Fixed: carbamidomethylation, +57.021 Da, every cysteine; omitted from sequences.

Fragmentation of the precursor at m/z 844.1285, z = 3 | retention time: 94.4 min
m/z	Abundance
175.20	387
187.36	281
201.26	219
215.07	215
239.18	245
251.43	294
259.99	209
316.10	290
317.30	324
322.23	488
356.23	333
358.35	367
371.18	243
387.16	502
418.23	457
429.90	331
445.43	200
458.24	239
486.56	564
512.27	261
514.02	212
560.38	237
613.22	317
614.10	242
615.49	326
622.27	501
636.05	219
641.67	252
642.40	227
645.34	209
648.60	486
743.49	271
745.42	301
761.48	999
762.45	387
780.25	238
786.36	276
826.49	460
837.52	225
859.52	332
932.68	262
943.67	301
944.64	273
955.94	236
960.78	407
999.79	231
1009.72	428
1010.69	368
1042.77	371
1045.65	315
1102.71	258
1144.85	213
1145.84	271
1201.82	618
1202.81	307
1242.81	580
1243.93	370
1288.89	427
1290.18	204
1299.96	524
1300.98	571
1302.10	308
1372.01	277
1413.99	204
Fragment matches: 317.30 [y3 +AVK] | 418.23 [y4 +T] | 859.52 [y8] | 960.78 [y9 +T] | 1145.84 [y11 +GQ] | 1242.81 [y12 +P] | 622.27 [y12^2] | 1299.96 [y13 +G] | 999.79 [y19^2] | 251.43 [b2 +LH] | 322.23 [b3 +A] | 648.60 [b6 +PND] | 761.48 [b7 +L] | 429.90 [b8^2 +P] | 486.56 [b9^2 +L] | 1288.89 [b12 +M[+15.9949]LG] | 645.34 [b12^2] | 786.36 [b15^2 +PGQ] | 641.67 [y13-H2O^2] | 743.49 [b7-H2O] | 636.05 [b12-H2O^2] | 762.45 [b7 13C] | 1243.93 [y12 13C]
Best candidate: LHAPNDLPLM[+15.9949]LGPGQTQSLLTAVK (near certain, 99%)
Formula: C112H188N30O34S; Monoisotopic mass: 2529.3625 Da; Intensity explained: 43%; Bond coverage: 14 of 23; Protein match: Uncharacterized protein (DR_1212, Q9RV18); Position in protein: 64-87; Protein's organism: Deinococcus radiodurans

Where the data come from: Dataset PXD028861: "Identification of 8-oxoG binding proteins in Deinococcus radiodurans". The material is from Deinococcus radiodurans R1 = ATCC 13939 = DSM 20539. Experimental condition: strain: R1 (ATCC 13939); material: whole-cell lysate; genotype: wild type; treatment: 8-oxoG-modified RNA bait; medium: TGY; time: harvested at OD600 0.8; extract: RNA affinity pull-down eluate. Digestion was done with trypsin. Fragmentation: HCD. Expect fragment mass errors of up to 0.5 m/z.